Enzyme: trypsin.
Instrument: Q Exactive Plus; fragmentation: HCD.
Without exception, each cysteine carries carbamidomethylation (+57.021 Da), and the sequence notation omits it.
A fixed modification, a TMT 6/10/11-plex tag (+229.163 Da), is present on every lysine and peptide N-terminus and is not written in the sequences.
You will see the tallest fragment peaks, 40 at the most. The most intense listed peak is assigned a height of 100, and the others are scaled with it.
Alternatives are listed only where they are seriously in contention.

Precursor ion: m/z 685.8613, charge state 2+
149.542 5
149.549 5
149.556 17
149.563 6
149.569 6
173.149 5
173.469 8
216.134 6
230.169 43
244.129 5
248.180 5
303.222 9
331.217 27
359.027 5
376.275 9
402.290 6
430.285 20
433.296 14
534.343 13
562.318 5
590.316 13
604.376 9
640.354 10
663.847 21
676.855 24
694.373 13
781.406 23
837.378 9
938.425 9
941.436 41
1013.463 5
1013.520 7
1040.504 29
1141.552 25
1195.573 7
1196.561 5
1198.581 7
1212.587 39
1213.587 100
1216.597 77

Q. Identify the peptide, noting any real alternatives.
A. TVCSCTGK [99%]

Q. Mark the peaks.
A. 230.169 = cleaved tag, 941.436 = y6, 1040.504 = y7, 331.217 = b1, 676.855 = precursor-H2O++, 781.406 = y5, 430.285 = b2, 433.296 = y2, 694.373 = y4, 590.316 = b3, 534.343 = y3, 938.425 = b6, 837.378 = b5, 376.275 = y1, 303.222 = a1, 402.290 = a2, 562.318 = a3

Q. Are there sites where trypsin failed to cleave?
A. Zero missed sites.